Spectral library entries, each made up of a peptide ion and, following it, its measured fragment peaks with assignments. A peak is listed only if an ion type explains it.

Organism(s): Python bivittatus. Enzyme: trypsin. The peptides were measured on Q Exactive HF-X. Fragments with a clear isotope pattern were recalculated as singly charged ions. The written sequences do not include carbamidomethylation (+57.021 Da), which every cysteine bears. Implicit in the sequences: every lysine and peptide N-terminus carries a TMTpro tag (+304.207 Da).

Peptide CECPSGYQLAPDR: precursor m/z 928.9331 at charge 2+
[136.076, 118] [Imm-Y]
[175.119, 1000] [y1]
[305.214, 150] [intact tag]
[370.172, 364] [y3-17]
[387.198, 446] [y3]
[437.250, 109] [a1]
[441.209, 91] [y4-17]
[458.236, 266] [y4]
[465.245, 306] [b1]
[533.235, 76] [internal PSGYQ]
[566.292, 99] [a2]
[571.320, 123] [y5]
[594.288, 325] [b2]
[699.379, 86] [y6]
[726.323, 204] [a3]
[754.318, 520] [b3]
[919.467, 96] [y8]
[920.416, 77] [precursor-17^2]
[920.925, 115] [precursor-17^2 13C]
[938.404, 126] [b5]
[995.424, 218] [b6]
[1103.548, 690] [y10]
[1158.489, 234] [b7]
[1286.546, 260] [b8]
[1399.631, 239] [b9]
Certainty: confident

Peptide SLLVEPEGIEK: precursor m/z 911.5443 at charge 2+
[305.214, 315] [intact tag]
[364.251, 47] [a1]
[392.247, 487] [b1]
[451.320, 770] [y1]
[477.336, 107] [a2]
[487.321, 74] [b2-18]
[505.331, 601] [b2]
[562.353, 47] [y2-18]
[580.363, 369] [y2]
[590.420, 147] [a3]
[618.415, 1000] [b3]
[689.488, 81] [a4]
[693.448, 89] [y3]
[717.483, 858] [b4]
[750.469, 390] [y4]
[818.532, 127] [a5]
[846.525, 513] [b5]
[879.511, 76] [y5]
[958.555, 57] [y6-18]
[976.564, 585] [y6]
[1072.622, 132] [b7]
[1087.597, 245] [y7-18]
[1105.606, 378] [y7]
[1129.644, 64] [b8]
[1204.676, 225] [y8]
[1242.727, 94] [b9]
Certainty: confident

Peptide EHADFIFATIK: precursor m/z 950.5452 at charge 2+
[110.072, 82] [Imm-H]
[120.081, 67] [Imm-F]
[305.214, 228] [intact tag]
[406.262, 135] [a1]
[434.257, 644] [b1]
[451.320, 898] [y1]
[452.728, 50] [b5^2]
[471.199, 54] [internal HADF]
[543.321, 157] [a2]
[564.404, 312] [y2]
[571.316, 449] [b2]
[614.359, 94] [a3]
[642.353, 280] [b3]
[665.452, 458] [y3]
[736.489, 356] [y4]
[757.380, 1000] [b4]
[876.454, 218] [a5]
[883.557, 253] [y5]
[886.431, 39] [b5-18]
[904.448, 780] [b5]
[989.537, 122] [a6]
[996.639, 70] [y6]
[1017.533, 808] [b6]
[1143.711, 296] [y7]
[1235.639, 409] [b8]
[1329.775, 129] [y9]
Certainty: confident

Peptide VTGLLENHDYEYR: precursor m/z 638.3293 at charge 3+
[110.072, 617] [Imm-H]
[112.087, 50] [Imm-R-17]
[136.076, 432] [Imm-Y]
[158.092, 102] [y1-17]
[175.119, 322] [y1]
[224.114, 38] [internal NH-28]
[243.134, 51] [internal LE]
[252.109, 62] [internal NH]
[253.093, 96] [internal HD]
[272.161, 61] [internal TGL]
[305.214, 80] [intact tag]
[321.156, 124] [y2-17]
[338.182, 709] [y2]
[367.136, 48] [internal NHD]
[376.288, 88] [a1]
[404.283, 286] [b1]
[467.225, 89] [y3]
[505.331, 137] [b2]
[544.341, 99] [b3-18]
[562.352, 834] [b3]
[630.289, 703] [y4]
[647.441, 308] [a4]
[675.436, 1000] [b4]
[728.289, 49] [y5-17]
[745.316, 604] [y5]
[788.521, 278] [b5]
[882.374, 542] [y6]
[917.564, 193] [b6]
[979.391, 147] [y7-17]
[996.417, 437] [y7]
[1031.606, 139] [b7]
[1107.451, 58] [y8-18]
[1108.436, 184] [y8-17]
[1125.460, 369] [y8]
[1221.519, 70] [y9-17]
[1238.544, 206] [y9]
[1266.665, 73] [b9-17]
[1283.691, 155] [b9]
[1351.629, 53] [y10]
[1408.650, 118] [y11]
[1492.672, 69] [y12-17]
[1509.698, 230] [y12]
[1575.807, 49] [b11]
[1912.971, 110] [precursor]
Certainty: confident

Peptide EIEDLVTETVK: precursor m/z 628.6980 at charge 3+
[305.214, 195] [intact tag]
[406.262, 101] [a1]
[434.257, 499] [b1]
[451.320, 1000] [y1]
[547.342, 368] [b2]
[550.389, 324] [y2]
[651.437, 318] [y3]
[791.412, 362] [b4]
[881.527, 48] [y5]
[904.496, 171] [b5]
Certainty: confident